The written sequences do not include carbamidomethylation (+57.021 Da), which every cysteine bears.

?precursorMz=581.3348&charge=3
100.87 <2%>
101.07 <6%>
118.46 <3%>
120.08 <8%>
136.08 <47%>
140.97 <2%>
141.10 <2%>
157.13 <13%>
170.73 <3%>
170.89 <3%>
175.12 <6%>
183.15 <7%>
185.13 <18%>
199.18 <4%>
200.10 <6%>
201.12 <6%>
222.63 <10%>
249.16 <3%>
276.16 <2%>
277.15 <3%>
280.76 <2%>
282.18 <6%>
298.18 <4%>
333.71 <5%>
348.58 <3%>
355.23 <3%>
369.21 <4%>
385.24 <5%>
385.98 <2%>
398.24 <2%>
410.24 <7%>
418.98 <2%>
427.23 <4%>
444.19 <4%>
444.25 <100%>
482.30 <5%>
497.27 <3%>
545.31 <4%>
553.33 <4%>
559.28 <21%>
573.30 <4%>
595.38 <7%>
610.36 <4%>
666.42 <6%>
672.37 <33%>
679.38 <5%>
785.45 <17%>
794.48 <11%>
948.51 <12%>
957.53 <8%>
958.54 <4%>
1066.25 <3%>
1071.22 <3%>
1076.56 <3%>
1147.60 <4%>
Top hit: LAISPLAQYLLDPATR
Estimated probability: 0.99
Alternatives: n/a
Mods: none | Monoisotopic mass: 1740.9774 Da | Precursor mass error: +3.0 ppm | Share of listed intensity explained: 82% | Bond coverage: 12 of 15 | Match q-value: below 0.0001 | Precursor neutral mass: 1740.983 Da | Residues whose order the peaks leave open: L1-A2, I3-S4, P13-A14
Peak labels:
100.87 <2%> <?>
101.07 <6%> <Q immonium>
118.46 <3%> <?>
120.08 <8%> <?>
136.08 <47%> <Y immonium>
140.97 <2%> <?>
141.10 <2%> <?>
157.13 <13%> <a2>
170.73 <3%> <?>
170.89 <3%> <?>
175.12 <6%> <y1>
183.15 <7%> <?>
185.13 <18%> <b2>
199.18 <4%> <?>
200.10 <6%> <int(AQ)>
201.12 <6%> <int(IS)>
222.63 <10%> <y4++>
249.16 <3%> <int(YL-CO)>
276.16 <2%> <y2>
277.15 <3%> <int(YL)>
280.76 <2%> <?>
282.18 <6%> <int(PLA)>
298.18 <4%> <int(ISP)>
333.71 <5%> <?>
348.58 <3%> <?>
355.23 <3%> <?>
369.21 <4%> <int(AISP)>
385.24 <5%> <b4>
385.98 <2%> <?>
398.24 <2%> <?>
410.24 <7%> <int(PLAQ)>
418.98 <2%> <?>
427.23 <4%> <y4-NH3>
444.19 <4%> <?>
444.25 <100%> <y4>
482.30 <5%> <b5>
497.27 <3%> <?>
545.31 <4%> <?>
553.33 <4%> <?>
559.28 <21%> <y5>
573.30 <4%> <int(PLAQY)>
595.38 <7%> <b6>
610.36 <4%> <?>
666.42 <6%> <b7>
672.37 <33%> <y6>
679.38 <5%> <y12++>
785.45 <17%> <y7>
794.48 <11%> <b8>
948.51 <12%> <y8>
957.53 <8%> <b9>
958.54 <4%> <?>
1066.25 <3%> <?>
1071.22 <3%> <?>
1076.56 <3%> <y9>
1147.60 <4%> <y10>

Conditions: Source organism: Marchantia polymorpha. Sample details: run type: fraction series; material: thallus with rhizoids; pooled conditions: Tak-1, Tak-2, Mpfer-1, Mpmri-1; extract: strong cation exchange fractionation; fraction: SCX fraction 8. Digestion enzyme: trypsin. For these measurements the instrument was Q Exactive Plus and fragmentation was done by HCD.